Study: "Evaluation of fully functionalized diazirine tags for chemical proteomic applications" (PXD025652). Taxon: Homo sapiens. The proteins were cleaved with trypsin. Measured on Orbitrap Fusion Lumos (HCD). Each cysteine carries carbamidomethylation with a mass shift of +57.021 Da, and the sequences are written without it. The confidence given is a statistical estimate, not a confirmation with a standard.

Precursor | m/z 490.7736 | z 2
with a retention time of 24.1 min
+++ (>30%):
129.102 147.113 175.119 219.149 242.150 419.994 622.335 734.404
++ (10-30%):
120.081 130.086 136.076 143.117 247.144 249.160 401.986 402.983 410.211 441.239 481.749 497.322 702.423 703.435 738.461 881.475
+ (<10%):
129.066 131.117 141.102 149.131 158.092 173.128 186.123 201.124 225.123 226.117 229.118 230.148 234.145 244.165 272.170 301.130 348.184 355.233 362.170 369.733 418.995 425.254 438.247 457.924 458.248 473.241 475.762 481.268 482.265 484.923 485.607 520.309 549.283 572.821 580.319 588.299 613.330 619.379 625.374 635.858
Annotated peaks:
ion	m/z
y1 +K	147.113
y2 +S	234.145
y5 +TKG	520.309
y6 +V	619.379
y7 +D	734.404
y8 +F	881.475
y8 2+	441.239
b2 +VF	247.144
b3 +D	362.170
y1-H2O	129.102
y1-NH3	130.086
a2	219.149
prec-NH3 2+	482.265
imm F	120.081
Top hit: VFDVTKGSK 99%
Mods: none
Theoretical neutral mass: 979.5338 Da
Precursor error: -1.2 ppm
Bonds covered: 6 of 8
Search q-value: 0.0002
Source protein: Membrane-associated progesterone receptor component 2 (PGRMC2, O15173)
Species: Homo sapiens
Observed mass: 979.533 Da